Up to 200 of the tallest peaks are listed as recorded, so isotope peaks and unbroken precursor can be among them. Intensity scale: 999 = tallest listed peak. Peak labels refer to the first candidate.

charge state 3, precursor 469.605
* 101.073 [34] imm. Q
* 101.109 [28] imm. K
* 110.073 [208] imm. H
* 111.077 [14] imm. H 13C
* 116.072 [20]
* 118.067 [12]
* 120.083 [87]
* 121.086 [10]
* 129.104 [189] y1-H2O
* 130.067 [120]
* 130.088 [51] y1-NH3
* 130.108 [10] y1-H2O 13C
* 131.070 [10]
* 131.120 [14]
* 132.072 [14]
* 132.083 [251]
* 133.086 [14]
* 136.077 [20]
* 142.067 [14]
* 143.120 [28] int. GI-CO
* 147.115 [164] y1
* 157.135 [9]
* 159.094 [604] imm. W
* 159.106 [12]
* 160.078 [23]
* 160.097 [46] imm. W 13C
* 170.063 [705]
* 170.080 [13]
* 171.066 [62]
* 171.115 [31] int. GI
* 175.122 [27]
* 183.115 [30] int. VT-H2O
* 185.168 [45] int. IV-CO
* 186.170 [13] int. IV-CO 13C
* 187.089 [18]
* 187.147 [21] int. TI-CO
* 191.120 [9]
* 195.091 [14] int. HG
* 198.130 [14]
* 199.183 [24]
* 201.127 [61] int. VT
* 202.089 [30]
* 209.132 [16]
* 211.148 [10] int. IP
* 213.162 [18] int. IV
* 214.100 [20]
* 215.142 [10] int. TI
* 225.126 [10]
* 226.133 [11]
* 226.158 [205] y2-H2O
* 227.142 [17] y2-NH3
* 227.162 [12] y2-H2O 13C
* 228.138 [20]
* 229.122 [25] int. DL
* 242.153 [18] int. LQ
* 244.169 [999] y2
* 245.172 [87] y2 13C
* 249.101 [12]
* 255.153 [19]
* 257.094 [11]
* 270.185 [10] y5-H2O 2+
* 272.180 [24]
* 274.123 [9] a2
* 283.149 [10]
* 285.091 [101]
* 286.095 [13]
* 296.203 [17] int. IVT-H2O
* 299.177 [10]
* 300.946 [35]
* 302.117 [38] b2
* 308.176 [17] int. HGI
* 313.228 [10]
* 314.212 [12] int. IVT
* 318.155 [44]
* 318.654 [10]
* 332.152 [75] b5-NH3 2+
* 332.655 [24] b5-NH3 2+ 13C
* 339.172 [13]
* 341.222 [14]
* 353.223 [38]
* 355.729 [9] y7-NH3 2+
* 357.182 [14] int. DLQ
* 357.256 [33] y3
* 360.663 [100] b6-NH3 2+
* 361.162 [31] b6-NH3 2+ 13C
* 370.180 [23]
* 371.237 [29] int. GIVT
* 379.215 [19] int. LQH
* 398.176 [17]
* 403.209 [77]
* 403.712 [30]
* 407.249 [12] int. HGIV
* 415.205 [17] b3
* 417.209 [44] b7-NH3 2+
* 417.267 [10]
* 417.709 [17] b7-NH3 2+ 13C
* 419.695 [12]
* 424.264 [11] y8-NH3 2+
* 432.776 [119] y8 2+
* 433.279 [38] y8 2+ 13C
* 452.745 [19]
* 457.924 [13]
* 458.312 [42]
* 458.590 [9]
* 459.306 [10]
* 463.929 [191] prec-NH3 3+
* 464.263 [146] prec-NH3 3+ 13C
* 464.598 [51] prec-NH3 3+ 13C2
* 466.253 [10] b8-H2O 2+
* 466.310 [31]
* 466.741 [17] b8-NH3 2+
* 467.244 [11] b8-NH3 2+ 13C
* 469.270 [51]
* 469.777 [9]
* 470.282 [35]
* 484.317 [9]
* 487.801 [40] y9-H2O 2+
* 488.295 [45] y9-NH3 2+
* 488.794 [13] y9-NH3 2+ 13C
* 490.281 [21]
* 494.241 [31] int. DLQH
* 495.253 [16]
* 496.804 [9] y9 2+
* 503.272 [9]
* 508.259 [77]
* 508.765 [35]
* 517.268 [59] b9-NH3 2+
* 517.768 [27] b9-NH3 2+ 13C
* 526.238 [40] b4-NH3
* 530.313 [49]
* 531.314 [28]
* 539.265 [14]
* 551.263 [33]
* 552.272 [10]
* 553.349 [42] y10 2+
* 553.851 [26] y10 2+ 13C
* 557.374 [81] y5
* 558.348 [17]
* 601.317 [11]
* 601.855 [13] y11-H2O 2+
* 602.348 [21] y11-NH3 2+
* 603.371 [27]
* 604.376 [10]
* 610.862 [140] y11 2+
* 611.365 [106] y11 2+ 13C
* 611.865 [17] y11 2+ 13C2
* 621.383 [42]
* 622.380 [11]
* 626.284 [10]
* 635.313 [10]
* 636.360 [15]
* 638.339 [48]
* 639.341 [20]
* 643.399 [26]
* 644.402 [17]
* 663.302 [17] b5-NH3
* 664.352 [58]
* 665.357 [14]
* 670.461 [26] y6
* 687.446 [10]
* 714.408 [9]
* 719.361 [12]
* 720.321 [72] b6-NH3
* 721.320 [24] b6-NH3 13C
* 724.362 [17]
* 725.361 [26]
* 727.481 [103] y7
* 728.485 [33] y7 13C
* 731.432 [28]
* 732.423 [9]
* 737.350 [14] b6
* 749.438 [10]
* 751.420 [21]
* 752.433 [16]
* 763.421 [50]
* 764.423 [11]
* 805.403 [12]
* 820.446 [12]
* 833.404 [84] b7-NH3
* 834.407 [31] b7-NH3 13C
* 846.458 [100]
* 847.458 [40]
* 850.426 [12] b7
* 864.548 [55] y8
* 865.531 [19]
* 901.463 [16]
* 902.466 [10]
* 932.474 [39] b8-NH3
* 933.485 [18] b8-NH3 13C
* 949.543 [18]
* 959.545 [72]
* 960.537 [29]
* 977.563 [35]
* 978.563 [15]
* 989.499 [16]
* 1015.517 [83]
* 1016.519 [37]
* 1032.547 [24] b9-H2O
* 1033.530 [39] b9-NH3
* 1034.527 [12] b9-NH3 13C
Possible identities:
1. WDLQHGIVTIPK: 99%
Modifications: none
Molecular formula: C66H103N17O17
Calculated monoisotopic mass: 1405.7718 Da
Bonds covered: 10 of 11
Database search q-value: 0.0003
Precursor neutral mass: 1405.793 Da

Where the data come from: The sample: material: bacterial cells; medium: meat simulation medium; time: exponential growth phase. Digested with trypsin. Fragmentation by HCD; spectra measured on Q Exactive HF-X.